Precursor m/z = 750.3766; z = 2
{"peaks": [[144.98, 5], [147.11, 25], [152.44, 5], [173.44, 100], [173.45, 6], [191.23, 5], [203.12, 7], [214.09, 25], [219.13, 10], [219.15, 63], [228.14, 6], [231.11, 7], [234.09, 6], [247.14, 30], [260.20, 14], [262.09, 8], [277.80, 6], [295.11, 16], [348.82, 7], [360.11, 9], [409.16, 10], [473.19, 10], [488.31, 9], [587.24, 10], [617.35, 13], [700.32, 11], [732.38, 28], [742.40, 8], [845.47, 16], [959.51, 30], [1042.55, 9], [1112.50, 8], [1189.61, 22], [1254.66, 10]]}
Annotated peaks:
147.11,y1
219.15,a2
228.14,internal-NI
247.14,b2
260.20,y2
295.11,internal-FM(+15.99)
360.11,internal-DED
473.19,internal-IDED
488.31,y4
617.35,y5
732.38,y6
845.47,y7
959.51,y8
1042.55,y9-CH4SO
1189.61,y10-CH4SO
Peptide call: FVFM(+15.99)NIDEDIIK
Match probability: 0.99
Mods: oxidation on M4
Molecular formula: C69H106N14O21S
Monoisotopic mass: 1498.7378 Da
Error: +0.6 ppm
Bond coverage: 8 of 11
Protein's organism: Clostridioides difficile
Precursor neutral mass: 1498.739 Da

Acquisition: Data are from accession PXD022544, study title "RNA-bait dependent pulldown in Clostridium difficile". The biological source of the sample is Clostridioides difficile 630. Experimental condition: strain: 630; material: cell lysate; extract: RNA-bait pull-down eluate (streptavidin beads). Digestion protease: trypsin. Instrument used: Orbitrap Fusion. Fragmentation used: HCD.